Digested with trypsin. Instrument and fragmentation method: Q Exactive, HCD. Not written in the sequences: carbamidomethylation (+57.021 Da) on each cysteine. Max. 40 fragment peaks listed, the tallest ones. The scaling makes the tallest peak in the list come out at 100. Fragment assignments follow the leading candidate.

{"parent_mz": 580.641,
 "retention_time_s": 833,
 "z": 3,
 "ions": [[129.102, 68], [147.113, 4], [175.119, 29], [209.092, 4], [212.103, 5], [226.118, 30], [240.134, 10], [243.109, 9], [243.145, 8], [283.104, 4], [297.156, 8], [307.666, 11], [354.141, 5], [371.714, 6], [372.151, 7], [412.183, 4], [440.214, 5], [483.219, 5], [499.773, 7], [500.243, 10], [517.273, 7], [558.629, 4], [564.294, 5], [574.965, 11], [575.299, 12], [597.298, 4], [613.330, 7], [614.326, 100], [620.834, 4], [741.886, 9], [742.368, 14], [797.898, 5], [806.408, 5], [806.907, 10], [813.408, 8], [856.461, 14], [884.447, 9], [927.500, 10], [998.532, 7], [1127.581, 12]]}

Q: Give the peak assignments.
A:
* 175.119 = y1
* 212.103 = PN internal
* 240.134 = b2-H2O
* 243.109 = GNA internal
* 243.145 = NK internal
* 297.156 = b3-H2O
* 307.666 = y5++
* 371.714 = y6++
* 372.151 = EGNA internal
* 412.183 = b4-NH3
* 440.214 = PNID internal
* 483.219 = b5-NH3
* 499.773 = y9++
* 500.243 = b5
* 517.273 = y4
* 564.294 = y10++
* 574.965 = parent-NH3+++
* 575.299 = parent-NH3+++ isotope
* 597.298 = y5-NH3
* 613.330 = b6
* 614.326 = y5
* 620.834 = y11++
* 741.886 = y14++
* 742.368 = b7
* 797.898 = y15-NH3++
* 806.408 = y15++
* 806.907 = y15++ isotope
* 813.408 = b8
* 856.461 = y7
* 884.447 = b9
* 927.500 = y8
* 998.532 = y9
* 1127.581 = y10

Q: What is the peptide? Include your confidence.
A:
  KEGNAIEAANKPNIDR - 0.99

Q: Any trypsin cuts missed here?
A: After K1; 1 in total.

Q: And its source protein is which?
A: 2,3-bisphosphoglycerate-independent phosphoglycerate mutase (gpmI, A3DBQ2, Acetivibrio thermocellus), residues 20 to 35.

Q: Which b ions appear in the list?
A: b5, b6, b7, b8 and b9.